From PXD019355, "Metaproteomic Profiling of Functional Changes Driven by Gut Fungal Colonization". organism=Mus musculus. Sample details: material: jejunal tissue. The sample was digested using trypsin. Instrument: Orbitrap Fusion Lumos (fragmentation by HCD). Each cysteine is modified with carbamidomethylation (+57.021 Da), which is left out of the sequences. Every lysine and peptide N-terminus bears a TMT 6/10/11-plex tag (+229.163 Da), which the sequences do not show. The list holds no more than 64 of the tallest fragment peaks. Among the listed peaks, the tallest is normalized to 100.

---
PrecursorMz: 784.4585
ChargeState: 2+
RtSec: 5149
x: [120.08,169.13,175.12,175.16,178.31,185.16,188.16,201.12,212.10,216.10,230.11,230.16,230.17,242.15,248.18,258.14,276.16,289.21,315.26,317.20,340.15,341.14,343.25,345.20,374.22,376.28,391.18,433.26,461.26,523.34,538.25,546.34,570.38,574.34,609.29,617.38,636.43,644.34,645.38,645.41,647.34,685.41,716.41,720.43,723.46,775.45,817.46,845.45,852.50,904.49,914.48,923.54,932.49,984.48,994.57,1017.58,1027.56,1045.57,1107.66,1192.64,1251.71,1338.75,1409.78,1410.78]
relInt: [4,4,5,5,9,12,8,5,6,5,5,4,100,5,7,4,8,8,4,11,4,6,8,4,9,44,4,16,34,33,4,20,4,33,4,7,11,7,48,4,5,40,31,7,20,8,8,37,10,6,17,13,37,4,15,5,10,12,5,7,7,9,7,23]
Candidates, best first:
  SGSLAAESIFK, 0.99
Elemental formula: C65[13C]8H120N14[15N]2O21
Monoisotopic mass: 1566.9023 Da
Matched intensity: 73%
Species: Mus musculus
Observed mass: 1566.902 Da
Residues whose order the peaks leave open: none
Annotation: y1 = 376.28 | y2 = 523.34 | y3 = 636.43 | y4 = 723.46 | y5 = 852.50 | y6 = 923.54 | y7 = 994.57 | y8 = 1107.66 | y10 = 1251.71 | b1 = 317.20 | b2 = 374.22 | b3 = 461.26 | b4 = 574.34 | b5 = 645.38 | b6 = 716.41 | b7 = 845.45 | b8 = 932.49 | b9 = 1045.57 | b10 = 1192.64 | b8-H2O = 914.48 | b9-H2O = 1027.56 | a1 = 289.21 | a3 = 433.26 | a4 = 546.34 | a5 = 617.38 | a7 = 817.46 | a8 = 904.49 | a9 = 1017.58 | prec-H2O++ = 775.45 | internal SL = 201.12 | internal GSL = 258.14 | F immonium = 120.08 | intact tag = 230.17